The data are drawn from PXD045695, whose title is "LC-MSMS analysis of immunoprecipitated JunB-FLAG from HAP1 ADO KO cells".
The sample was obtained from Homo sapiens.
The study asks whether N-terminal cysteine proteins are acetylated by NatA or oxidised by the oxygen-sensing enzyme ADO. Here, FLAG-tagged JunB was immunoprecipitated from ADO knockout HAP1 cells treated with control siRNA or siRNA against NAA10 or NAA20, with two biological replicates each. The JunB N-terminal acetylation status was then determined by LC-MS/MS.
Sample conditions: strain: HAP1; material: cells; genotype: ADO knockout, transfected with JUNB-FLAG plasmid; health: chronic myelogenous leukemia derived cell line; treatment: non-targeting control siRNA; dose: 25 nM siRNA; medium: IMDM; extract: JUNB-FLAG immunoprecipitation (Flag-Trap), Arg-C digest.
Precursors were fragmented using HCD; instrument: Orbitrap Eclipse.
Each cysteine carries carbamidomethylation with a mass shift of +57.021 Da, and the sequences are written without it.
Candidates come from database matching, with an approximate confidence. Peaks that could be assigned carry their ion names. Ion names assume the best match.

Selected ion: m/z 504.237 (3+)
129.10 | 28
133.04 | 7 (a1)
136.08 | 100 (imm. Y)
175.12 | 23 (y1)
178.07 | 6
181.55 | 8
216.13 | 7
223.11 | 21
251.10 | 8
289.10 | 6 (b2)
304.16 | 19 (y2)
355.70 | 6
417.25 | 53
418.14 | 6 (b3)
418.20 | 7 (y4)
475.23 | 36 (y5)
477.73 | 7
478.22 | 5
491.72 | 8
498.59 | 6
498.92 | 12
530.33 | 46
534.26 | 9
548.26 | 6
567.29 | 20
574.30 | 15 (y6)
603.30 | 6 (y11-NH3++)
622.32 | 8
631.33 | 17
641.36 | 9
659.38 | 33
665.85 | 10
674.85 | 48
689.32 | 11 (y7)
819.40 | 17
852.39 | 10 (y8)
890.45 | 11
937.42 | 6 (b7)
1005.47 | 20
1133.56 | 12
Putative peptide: CQELKYDVGGGER
Confidence: confident
Mods: only the fixed ones | Calculated mass: 1509.6882 Da | Share of listed intensity explained: 36% | Backbone bonds with an ion: 9 of 12 | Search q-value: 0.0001 | Protein match: Tyrosine-protein phosphatase non-receptor type 11 (PTPN11, Q06124) | Position in protein: 174-186 | Species: Homo sapiens | Precursor neutral mass: 1509.689 Da | Residues the ladder does not order: C1-Q2, L4-K5
Further peaks fit a co-eluting peptide: YSKKDACELIER (3+), giving b2 251.10, y3 417.25, y4 530.33, b5 622.32, y5 659.38, y7 890.45, y8 1005.47, y9 1133.56